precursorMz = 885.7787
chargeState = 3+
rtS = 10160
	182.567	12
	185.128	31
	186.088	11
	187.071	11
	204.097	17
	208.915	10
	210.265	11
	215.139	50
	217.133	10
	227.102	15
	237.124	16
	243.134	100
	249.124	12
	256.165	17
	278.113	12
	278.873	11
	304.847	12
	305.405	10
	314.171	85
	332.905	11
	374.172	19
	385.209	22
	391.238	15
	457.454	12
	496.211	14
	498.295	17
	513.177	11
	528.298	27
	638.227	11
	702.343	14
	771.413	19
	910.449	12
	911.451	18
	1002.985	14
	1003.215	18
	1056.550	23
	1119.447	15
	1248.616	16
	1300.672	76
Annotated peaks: 391.238 = y3 +LMK; 528.298 = y4 +H; 771.413 = y7 +TAA; 1056.550 = y10 +GID; 1300.672 = y12 +PF; 243.134 = b2 +LE; 314.171 = b3 +A; 498.295 = b5 +IA; 215.139 = a2; 185.128 = int. AI; 187.071 = int. DA; 256.165 = int. AIA; 385.209 = int. EAIA
Ranked matches:
1) LEAIAISGWNNDAPFGIDTAAHLMK, probability 90%
Molecular formula: C119H183N31O36S | Monoisotopic mass: 2654.3163 Da | Error: -0.8 ppm | Matched intensity: 59% | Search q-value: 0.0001 | Species: Chlorobaculum tepidum | Order taken from the database: L1-E2, I4-A5, I6-A13, P14-F15, G16-D18, T19-A21, L23-K25

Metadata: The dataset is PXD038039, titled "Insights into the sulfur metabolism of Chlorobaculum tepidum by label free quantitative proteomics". organism=Chlorobaculum tepidum TLS. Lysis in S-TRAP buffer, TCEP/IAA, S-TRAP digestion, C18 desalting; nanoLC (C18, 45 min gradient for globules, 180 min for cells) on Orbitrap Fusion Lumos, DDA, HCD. Sample conditions: material: whole cell lysate; time: 40 hours post incubation. The proteins were cleaved with trypsin. Tandem mass spectra were obtained by HCD.